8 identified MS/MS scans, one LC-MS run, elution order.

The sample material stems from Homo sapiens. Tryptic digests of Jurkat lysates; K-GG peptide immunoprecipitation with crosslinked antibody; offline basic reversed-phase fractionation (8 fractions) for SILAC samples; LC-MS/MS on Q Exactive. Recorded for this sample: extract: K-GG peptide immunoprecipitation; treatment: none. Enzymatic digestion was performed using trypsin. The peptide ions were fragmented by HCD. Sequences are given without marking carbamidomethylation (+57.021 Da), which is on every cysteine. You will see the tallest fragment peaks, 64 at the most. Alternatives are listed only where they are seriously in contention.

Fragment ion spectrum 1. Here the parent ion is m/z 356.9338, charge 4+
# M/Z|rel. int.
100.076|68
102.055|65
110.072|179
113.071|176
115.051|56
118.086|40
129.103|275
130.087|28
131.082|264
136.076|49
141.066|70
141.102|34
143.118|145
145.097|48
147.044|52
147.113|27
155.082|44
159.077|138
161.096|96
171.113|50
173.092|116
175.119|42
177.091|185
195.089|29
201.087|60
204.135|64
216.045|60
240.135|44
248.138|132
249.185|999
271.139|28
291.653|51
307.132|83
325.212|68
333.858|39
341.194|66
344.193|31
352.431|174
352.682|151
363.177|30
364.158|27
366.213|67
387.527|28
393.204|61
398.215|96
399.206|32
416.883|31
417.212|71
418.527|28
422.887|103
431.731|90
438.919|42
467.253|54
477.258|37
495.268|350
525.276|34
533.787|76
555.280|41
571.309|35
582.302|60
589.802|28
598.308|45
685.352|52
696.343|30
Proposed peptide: GTAEKLENSPGHGK
Reliability: high
PTMs: none | Protein match: Angiomotin-like protein 1 (AMOTL1, Q8IY63) | Position in protein: 916-929
Interpreted peaks: 147.113 is y1+; 204.135 is y2+; 341.194 is y3+; 398.215 is y4+; 495.268 is y5+; 248.138 is y5++; 582.302 is y6+; 291.653 is y6++; 696.343 is y7+; 533.787 is y10++; 598.308 is y11++; 399.206 is y11+++; 422.887 is y12+++; 159.077 is b2+; 129.103 is y1-H2O+; 130.087 is y1-NH3+; 525.276 is y10-NH3++; 141.066 is b2-H2O+; 131.082 is a2+; 352.431 is precursor-H2O++++; 102.055 is immonium E; 110.072 is immonium H; 352.682 is precursor-H2O++++ iso1

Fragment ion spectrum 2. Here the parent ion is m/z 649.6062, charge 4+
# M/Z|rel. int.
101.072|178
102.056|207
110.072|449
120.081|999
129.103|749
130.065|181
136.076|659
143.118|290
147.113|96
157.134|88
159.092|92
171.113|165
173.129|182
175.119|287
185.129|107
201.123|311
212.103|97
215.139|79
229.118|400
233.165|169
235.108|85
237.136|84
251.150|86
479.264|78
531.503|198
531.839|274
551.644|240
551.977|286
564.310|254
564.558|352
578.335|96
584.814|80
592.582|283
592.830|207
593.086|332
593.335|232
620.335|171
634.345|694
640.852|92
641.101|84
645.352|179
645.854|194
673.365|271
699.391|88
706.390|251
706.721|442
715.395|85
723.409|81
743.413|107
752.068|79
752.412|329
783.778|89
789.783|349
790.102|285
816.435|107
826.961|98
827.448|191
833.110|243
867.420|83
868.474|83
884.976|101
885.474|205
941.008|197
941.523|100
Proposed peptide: VELHVHLDGSIKPETILYYGRR
Reliability: fairly high
PTMs: none | Protein match: Adenosine deaminase (ADA, P00813) | Position in protein: 12-33
Interpreted peaks: 175.119 is y1+; 827.448 is y6+; 634.345 is y10++; 826.961 is y14++; 551.644 is y14+++; 941.008 is y16++; 673.365 is y17+++; 706.390 is y18+++; 752.068 is y19+++; 564.310 is y19++++; 789.783 is y20+++; 592.582 is y20++++; 229.118 is b2+; 479.264 is b4+; 578.335 is b5+; 715.395 is b6+; 884.976 is b16++; 941.523 is b17++; 201.123 is a2+; 645.352 is precursor-NH3++++; 102.056 is immonium E; 110.072 is immonium H; 136.076 is immonium Y; 551.977 is y14+++ iso1; 564.558 is y19++++ iso1; 592.830 is y20++++ iso1; 593.086 is y20++++ iso2; 593.335 is y20++++ iso3; 706.721 is y18+++ iso1; 885.474 is b16++ iso1

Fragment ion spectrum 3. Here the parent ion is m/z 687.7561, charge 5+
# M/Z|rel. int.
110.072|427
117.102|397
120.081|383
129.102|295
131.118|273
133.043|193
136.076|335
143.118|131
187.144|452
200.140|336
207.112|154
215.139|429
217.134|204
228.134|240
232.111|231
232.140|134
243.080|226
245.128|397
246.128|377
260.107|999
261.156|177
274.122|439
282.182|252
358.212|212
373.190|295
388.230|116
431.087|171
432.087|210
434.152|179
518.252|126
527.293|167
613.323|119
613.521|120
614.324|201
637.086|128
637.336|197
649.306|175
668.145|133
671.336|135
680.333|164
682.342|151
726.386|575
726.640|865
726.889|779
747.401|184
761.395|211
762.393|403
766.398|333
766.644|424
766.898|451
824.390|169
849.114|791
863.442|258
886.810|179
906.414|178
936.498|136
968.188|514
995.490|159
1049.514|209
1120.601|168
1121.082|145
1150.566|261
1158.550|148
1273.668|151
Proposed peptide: VCLCPFLPAHPLHISTHLYIIQHPAEENK
Reliability: fairly high
PTMs: only the fixed ones | Protein match: tRNA-uridine aminocarboxypropyltransferase 2 (DTWD2, Q8NBA8) | Position in protein: 78-106
Interpreted peaks: 261.156 is y2+; 824.390 is y7+; 671.336 is y11++; 1120.601 is y19++; 747.401 is y19+++; 849.114 is y22+++; 886.810 is y23+++; 968.188 is y25+++; 613.323 is y26^5; 260.107 is b2+; 373.190 is b3+; 129.102 is y1-H2O+; 232.111 is a2+; 282.182 is internal-LPA; 358.212 is internal-PFL; 434.152 is internal-CLC; 110.072 is immonium H; 120.081 is immonium F; 133.043 is immonium C(cam); 136.076 is immonium Y; 613.521 is y26^5 iso1
Probably mixed in: TLYSFFSPSPAR/2 at m/z 686.85, with 215.139 is b2+; 527.293 is y5+; 614.324 is y6+; 761.395 is y7+; 995.490 is y9+

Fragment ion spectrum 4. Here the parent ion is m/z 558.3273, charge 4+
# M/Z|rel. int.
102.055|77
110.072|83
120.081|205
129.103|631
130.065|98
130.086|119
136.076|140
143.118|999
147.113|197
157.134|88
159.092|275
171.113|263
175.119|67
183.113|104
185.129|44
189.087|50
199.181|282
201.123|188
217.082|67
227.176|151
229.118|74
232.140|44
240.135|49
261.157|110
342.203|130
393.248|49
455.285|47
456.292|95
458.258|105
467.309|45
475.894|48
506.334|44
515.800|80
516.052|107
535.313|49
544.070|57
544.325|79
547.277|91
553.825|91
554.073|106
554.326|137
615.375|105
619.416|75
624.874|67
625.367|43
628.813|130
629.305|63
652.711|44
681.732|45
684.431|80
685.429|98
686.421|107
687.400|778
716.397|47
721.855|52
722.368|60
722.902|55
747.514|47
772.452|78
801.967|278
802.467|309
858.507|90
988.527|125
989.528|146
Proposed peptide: GLSEKLPEKWESVKLLFVK
Reliability: high
PTMs: none | Protein match: Ribosomal L1 domain-containing protein 1 (RSL1D1, O76021) | Position in protein: 236-254
Interpreted peaks: 147.113 is y1+; 393.248 is y3+; 506.334 is y4+; 619.416 is y5+; 747.514 is y6+; 467.309 is y8++; 624.874 is y10++; 801.967 is y13++; 858.507 is y14++; 615.375 is y15+++; 687.400 is y17+++; 515.800 is y17++++; 544.070 is y18++++; 171.113 is b2+; 129.103 is y1-H2O+; 130.086 is y1-NH3+; 240.135 is b3-H2O+; 143.118 is a2+; 553.825 is precursor-H2O++++; 554.073 is precursor-NH3++++; 183.113 is internal-LS-H2O; 189.087 is internal-SE-CO; 199.181 is internal-LL-CO; 201.123 is internal-LS; 217.082 is internal-SE; 227.176 is internal-LL; 458.258 is internal-LSEK; 102.055 is immonium E; 120.081 is immonium F; 159.092 is immonium W; 516.052 is y17++++ iso1; 544.325 is y18++++ iso1; 554.326 is precursor-NH3++++ iso1; 802.467 is y13++ iso1

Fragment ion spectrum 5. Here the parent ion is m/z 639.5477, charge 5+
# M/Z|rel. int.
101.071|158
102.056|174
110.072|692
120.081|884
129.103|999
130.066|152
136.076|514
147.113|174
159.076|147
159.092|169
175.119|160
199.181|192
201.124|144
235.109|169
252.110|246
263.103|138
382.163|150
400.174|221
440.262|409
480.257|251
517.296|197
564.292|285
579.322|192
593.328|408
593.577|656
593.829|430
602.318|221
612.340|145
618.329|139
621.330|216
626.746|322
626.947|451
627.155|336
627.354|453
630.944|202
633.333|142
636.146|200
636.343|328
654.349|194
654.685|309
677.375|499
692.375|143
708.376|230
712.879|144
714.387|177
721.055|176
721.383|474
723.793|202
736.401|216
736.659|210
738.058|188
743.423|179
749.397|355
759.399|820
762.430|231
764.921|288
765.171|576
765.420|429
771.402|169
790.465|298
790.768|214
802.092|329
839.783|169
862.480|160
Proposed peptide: HNIQALLKDSIVQLCTARPERPM[+15.9949]AFLR
Reliability: fairly high
PTMs: oxidation on M23 | Protein match: cAMP-dependent protein kinase type I-alpha regulatory subunit (PRKAR1A, P10644) | Position in protein: 25-51
Interpreted peaks: 175.119 is y1+; 621.330 is y15+++; 654.349 is y16+++; 721.055 is y18+++; 759.399 is y19+++; 802.092 is y20+++; 839.783 is y21+++; 252.110 is b2+; 564.292 is b5+; 677.375 is b6+; 790.465 is b7+; 517.296 is b9++; 612.340 is b16+++; 636.343 is y10-NH3++; 636.146 is precursor-NH3^5; 480.257 is internal-PERP; 101.071 is immonium Q; 102.056 is immonium E; 110.072 is immonium H; 120.081 is immonium F; 654.685 is y16+++ iso1

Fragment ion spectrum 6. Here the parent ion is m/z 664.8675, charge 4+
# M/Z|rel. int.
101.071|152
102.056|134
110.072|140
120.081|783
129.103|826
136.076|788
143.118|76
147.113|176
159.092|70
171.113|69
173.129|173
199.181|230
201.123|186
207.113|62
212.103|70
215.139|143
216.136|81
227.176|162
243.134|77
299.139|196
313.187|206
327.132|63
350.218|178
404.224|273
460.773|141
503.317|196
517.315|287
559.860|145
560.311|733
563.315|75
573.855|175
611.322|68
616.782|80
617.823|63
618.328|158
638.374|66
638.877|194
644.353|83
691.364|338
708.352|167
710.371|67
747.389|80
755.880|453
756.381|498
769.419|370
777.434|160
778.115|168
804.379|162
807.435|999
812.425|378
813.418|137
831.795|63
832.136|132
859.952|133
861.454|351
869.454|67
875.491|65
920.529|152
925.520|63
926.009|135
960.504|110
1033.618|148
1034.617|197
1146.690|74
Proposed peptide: YYKRPVLLIEFDPSKPFSLTSR
Reliability: high
PTMs: none | Protein match: DNA repair endonuclease XPF (ERCC4, Q92889) | Position in protein: 751-772
Interpreted peaks: 563.315 is y5+; 710.371 is y6+; 560.311 is y10++; 617.823 is y11++; 691.364 is y12++; 755.880 is y13++; 812.425 is y14++; 777.434 is y20+++; 831.795 is y21+++; 327.132 is b2+; 611.322 is b4+; 807.435 is b6+; 404.224 is b6++; 920.529 is b7+; 460.773 is b7++; 1033.618 is b8+; 517.315 is b8++; 1146.690 is b9+; 573.855 is b9++; 638.374 is b10++; 769.419 is b12++; 861.454 is b14++; 925.520 is b15++; 859.952 is y15-H2O++; 299.139 is a2+; 173.129 is internal-SL-CO; 199.181 is internal-LL-CO; 201.123 is internal-SL; 215.139 is internal-LT; 227.176 is internal-LL; 243.134 is internal-IE; 313.187 is internal-PSK; 102.056 is immonium E; 120.081 is immonium F; 136.076 is immonium Y; 756.381 is y13++ iso1; 832.136 is y21+++ iso1

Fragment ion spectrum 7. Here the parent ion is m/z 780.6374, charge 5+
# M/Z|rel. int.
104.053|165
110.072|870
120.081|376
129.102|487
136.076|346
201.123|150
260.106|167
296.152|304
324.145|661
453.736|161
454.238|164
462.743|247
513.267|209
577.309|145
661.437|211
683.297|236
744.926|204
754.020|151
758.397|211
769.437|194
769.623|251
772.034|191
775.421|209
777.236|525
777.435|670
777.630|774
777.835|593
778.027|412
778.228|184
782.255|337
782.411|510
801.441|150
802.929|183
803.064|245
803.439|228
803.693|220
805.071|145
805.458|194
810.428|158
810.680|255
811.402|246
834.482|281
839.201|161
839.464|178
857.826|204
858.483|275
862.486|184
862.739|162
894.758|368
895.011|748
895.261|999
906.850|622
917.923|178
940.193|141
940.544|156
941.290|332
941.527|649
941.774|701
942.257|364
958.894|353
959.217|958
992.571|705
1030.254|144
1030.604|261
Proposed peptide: HWMLDKLTGVFAPRPSTGPHKLRECLPLIIFLR
Reliability: fairly high
PTMs: only the fixed ones | Protein match: Small ribosomal subunit protein eS4, X isoform (RPS4X, P62701) | Position in protein: 17-49
Interpreted peaks: 661.437 is y5+; 857.826 is y22+++; 906.850 is y23+++; 958.894 is y25+++; 992.571 is y26+++; 1030.254 is y27+++; 324.145 is b2+; 683.297 is b5+; 811.402 is b6+; 462.743 is b7++; 513.267 is b8++; 453.736 is b7-H2O++; 296.152 is a2+; 777.236 is precursor-NH3^5; 104.053 is immonium M; 110.072 is immonium H; 120.081 is immonium F; 454.238 is b7-H2O++ iso1; 777.435 is precursor-NH3^5 iso1; 777.630 is precursor-NH3^5 iso2; 777.835 is precursor-NH3^5 iso3

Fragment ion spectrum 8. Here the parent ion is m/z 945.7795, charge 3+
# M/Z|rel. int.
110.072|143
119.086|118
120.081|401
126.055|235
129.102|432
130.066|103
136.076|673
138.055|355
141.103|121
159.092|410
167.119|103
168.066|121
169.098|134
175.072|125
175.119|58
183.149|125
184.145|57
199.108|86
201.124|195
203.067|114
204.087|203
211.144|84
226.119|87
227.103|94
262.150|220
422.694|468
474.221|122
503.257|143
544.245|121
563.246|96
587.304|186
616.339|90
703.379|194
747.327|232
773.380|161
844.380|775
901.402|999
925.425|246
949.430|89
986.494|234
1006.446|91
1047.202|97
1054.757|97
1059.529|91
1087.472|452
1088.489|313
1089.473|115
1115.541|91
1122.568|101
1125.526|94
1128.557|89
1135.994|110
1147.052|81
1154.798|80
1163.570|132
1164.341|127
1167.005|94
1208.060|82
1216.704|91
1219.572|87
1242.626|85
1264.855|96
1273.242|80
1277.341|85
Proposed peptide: GSSELLWGGVPQYSSSLWGPPSADDSR
Reliability: fairly high
PTMs: none | Protein match: Trinucleotide repeat-containing gene 6C protein (TNRC6C, Q9HCJ0) | Position in protein: 1888-1914
Interpreted peaks: 175.119 is y1+; 262.150 is y2+; 563.246 is y5+; 747.327 is y7+; 844.380 is y8+; 422.694 is y8++; 901.402 is y9+; 1087.472 is y10+; 544.245 is y10++; 925.425 is y17++; 474.221 is b5+; 587.304 is b6+; 773.380 is b7+; 986.494 is b10+; 175.072 is internal-SS; 201.124 is internal-SL; 203.067 is internal-DS; 226.119 is internal-PQ; 136.076 is immonium Y; 159.092 is immonium W